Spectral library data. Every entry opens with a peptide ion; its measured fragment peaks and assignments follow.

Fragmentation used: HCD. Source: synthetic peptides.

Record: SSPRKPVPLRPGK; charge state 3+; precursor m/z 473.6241
129.066	5	?
129.102	3	y1-H2O
147.077	21	a2
169.134	2	internal PV-CO
175.071	24	b2
197.128	1	internal PV
270.168	2	?
275.695	3	?
289.692	39	?
301.187	2	y3
325.212	2	?
325.706	2	y6-NH3^2
327.189	2	b6^2
328.199	1	?
333.208	7	?
334.216	71	y6^2
338.205	1	?
352.714	1	?
353.721	2	?
358.712	1	?
362.727	20	?
367.245	2	internal PLR
367.719	9	b7-H2O^2
376.724	17	b7^2
382.256	1	internal PRK
409.927	1	?
411.254	3	?
415.603	13	y11^3
425.252	4	b8^2
426.198	1	?
428.226	1	b4
430.926	16	?
432.278	2	y8^2
444.613	3	y12^3
455.941	1	?
457.288	3	y4
461.619	2	?
461.949	2	?
463.622	2	?
467.621	21	parent-H2O^3
479.309	2	internal PRKP
481.326	2	internal RKPV
539.330	7	?
556.320	8	b5
558.857	3	?
559.844	3	b10^2
570.371	7	y5
578.377	47	internal PRKPV
614.391	2	y11-NH3^2
622.901	49	y11^2
636.883	1	b12^2
637.384	1	b12^2 13C
645.886	7	?
649.412	1	?
650.407	2	?
665.405	2	?
666.419	3	y12^2
667.425	100	y6
675.404	1	?
724.448	4	a7
752.441	25	b7
766.487	2	y7
863.555	1	y8
ID confidence: 0.99

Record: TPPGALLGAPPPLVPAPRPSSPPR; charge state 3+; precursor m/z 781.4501
126.055	12	?
129.103	11	?
141.102	8	internal AP-CO
155.081	18	internal PG
169.098	10	internal AP
171.113	68	a2
175.119	14	y1
183.149	13	internal PL-CO
195.112	9	internal PP
199.108	25	b2
211.144	17	internal PL
226.119	46	internal PGA
242.150	8	internal GAL
252.134	10	internal PPG
278.151	7	b3-H2O
311.208	18	?
323.171	24	internal PPGA
339.203	29	internal PGAL
353.182	8	b4
369.223	11	y3
396.226	8	a5
405.251	13	internal PPPL
406.210	7	b5-H2O
407.267	12	internal PPLV
408.262	17	?
424.219	9	b5
424.292	9	?
436.255	26	internal PPGAL
452.287	7	internal PGALL
467.263	8	?
476.326	9	?
504.318	18	internal PPPLV
509.310	10	a6
519.293	11	b6-H2O
520.289	9	?
521.352	9	?
531.297	13	y10^2
537.305	8	b6
549.343	11	internal PPGALL
632.377	10	b7-H2O
640.339	10	y6
649.406	9	?
653.371	13	?
657.393	12	?
677.400	15	?
685.899	13	y13^2
725.916	20	y14-NH3^2
734.427	49	y14^2
747.769	23	y23^3
774.444	28	y15-NH3^2
778.444	10	b9
818.469	21	y16^2
846.981	100	y17^2
903.524	50	y18^2
905.497	8	?
960.063	25	y19^2
995.585	8	y20^2
1024.091	12	y21^2
1024.593	17	y21^2 13C
1044.560	43	y10-NH3
1061.588	22	y10
1072.622	56	y22^2
1450.811	10	y14-NH3
1467.849	8	y14
ID confidence: 0.99